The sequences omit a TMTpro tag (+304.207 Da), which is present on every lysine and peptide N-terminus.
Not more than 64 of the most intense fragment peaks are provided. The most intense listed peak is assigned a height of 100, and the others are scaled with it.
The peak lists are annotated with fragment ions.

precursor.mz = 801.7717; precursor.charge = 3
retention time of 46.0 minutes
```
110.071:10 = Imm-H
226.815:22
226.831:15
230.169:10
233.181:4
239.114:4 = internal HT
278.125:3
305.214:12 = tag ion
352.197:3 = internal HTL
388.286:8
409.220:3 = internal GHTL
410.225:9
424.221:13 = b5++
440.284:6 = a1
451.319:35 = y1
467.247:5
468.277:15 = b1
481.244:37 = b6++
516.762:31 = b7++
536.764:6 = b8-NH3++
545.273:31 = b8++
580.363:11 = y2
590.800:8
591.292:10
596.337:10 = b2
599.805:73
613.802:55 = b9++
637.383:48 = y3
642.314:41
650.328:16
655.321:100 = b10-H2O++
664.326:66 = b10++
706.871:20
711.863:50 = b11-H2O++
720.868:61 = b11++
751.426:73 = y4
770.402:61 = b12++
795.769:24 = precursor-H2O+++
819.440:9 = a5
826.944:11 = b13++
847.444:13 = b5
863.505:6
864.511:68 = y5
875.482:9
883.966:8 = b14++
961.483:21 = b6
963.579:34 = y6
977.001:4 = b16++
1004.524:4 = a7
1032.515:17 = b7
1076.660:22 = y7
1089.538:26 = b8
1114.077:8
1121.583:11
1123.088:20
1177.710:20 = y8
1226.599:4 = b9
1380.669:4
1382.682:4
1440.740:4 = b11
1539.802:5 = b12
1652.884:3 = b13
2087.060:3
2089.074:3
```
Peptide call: YQGGHNAGHTLVINGEK, confident
Modified residues: only the fixed ones | Precursor error: -0.8 ppm | Explained intensity: 77% | Neutral mass: 2402.293 Da | Order not shown by the fragments: G3-H5

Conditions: Digestion of the proteins employed trypsin. The instrument used was Orbitrap Fusion Lumos.